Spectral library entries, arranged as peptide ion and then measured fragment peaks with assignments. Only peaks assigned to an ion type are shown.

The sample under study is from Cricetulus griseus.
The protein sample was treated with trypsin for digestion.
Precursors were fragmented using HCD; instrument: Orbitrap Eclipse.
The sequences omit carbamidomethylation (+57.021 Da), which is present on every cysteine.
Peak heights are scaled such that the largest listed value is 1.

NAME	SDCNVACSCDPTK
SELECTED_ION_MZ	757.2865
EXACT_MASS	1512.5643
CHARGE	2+
M/Z	intensity	Annotation
175.071	0.024	a_2
203.065	0.068	b_2
248.160	0.025	y_2
275.080	0.112	CN internal
276.065	0.045	DC internal
327.203	0.021	y_3-H2O
345.213	0.269	y_3
363.094	0.105	b_3
374.149	0.059	CNV internal
460.114	0.039	b_4-NH3
460.239	0.042	y_4
477.138	0.097	b_4
523.125	0.024	CSCD internal
548.213	0.072	a_5
558.199	0.026	b_5-H2O
559.180	0.081	b_5-NH3
576.208	0.142	b_5
620.271	0.054	y_5
630.217	0.043	b_6-NH3
647.242	0.044	b_6
707.300	0.167	y_6
850.304	0.021	y_7-NH3
867.333	0.323	y_7
920.366	0.022	y_8-H2O
938.368	1.000	y_8
1037.434	0.147	y_9
1151.481	0.106	y_10
ID confidence: 99%